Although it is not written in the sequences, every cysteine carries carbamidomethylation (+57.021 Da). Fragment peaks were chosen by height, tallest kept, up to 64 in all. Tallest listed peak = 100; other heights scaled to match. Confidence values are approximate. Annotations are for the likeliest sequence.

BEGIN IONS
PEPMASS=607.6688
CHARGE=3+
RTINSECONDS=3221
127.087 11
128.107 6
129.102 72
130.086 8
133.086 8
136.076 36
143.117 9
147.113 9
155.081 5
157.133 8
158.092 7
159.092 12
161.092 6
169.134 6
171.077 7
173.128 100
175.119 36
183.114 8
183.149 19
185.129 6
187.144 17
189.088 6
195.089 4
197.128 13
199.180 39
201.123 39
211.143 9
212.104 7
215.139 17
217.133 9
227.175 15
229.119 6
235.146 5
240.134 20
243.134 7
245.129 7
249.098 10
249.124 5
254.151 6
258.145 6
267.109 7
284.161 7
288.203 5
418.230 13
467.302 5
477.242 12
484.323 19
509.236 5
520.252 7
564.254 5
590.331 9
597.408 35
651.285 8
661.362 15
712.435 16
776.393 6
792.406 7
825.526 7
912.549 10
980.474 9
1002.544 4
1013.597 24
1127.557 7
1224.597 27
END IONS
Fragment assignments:
m/z 175.119: y1 +R
m/z 477.242: y4 +SSQ
m/z 590.331: y5 +L
m/z 661.362: y6 +A
m/z 776.393: y7 +D
m/z 980.474: y9 +GF
m/z 1127.557: y10 +F
m/z 1224.597: y11 +P
m/z 227.175: b2 +II
m/z 597.408: b5 +IEK
m/z 158.092: y1-NH3
m/z 199.180: a2
Best match: IIIEKPFGFDALSSQR
Match probability: 0.99
Other candidates: nothing close
Mods: none; Chemical formula: C84H133N21O24; Calculated monoisotopic mass: 1819.9832 Da; Error: +0.7 ppm; Backbone bonds with an ion: 9 of 15
Apparently also in the isolation window: TVTSLDLPVLR, charge 2, m/z 607.36; its peaks: b2 201.123, y2 288.203, y4 484.323, y6 712.435, y8 912.549, y9 1013.597

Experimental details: Enzyme: trypsin. Peptide fragmentation: HCD.